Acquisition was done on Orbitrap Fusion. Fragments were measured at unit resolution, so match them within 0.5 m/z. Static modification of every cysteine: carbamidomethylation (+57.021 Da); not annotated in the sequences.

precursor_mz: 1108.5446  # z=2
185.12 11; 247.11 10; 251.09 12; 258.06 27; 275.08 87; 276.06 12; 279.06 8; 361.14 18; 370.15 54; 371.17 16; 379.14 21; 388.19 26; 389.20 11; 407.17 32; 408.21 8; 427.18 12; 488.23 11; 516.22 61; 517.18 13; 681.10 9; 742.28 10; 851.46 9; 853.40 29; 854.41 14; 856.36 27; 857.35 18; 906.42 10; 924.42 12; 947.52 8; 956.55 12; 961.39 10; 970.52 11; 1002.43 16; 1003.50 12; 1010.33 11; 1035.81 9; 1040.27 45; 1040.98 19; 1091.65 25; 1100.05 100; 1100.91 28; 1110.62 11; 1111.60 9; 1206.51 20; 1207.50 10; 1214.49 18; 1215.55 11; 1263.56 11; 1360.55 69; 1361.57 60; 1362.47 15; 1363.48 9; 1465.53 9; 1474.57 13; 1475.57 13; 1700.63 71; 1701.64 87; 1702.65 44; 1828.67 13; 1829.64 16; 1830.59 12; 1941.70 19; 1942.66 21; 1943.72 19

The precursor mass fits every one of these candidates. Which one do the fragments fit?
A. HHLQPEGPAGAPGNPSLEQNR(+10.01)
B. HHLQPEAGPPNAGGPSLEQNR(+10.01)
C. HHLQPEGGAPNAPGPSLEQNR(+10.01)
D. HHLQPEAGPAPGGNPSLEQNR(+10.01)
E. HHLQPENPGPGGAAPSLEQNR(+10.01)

Answer: E
b and y ions matched: 13 for A, 13 for B, 16 for C, 13 for D and 20 for E.

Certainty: 0.99
Peak labels: y1 185.12, y3 427.18, y7 853.40, y8 924.42, y12 1206.51, y13 1263.56, y14 1360.55, y14^2+ 681.10, y15 1474.57, y17 1700.63, y20^2+ 1040.27, b2 275.08, b3 388.19, b4 516.22, b6 742.28, b7 856.36, b9 1010.33, y8-H2O 906.42, b2-NH3 258.06, b3-H2O 370.15, a2 247.11, a4 488.23, b3-H2O 13C 371.17, b4 13C 517.18, y7 13C 854.41, b7 13C 857.35, y12 13C 1207.50, y14 13C 1361.57, y15 13C 1475.57, y17 13C 1701.64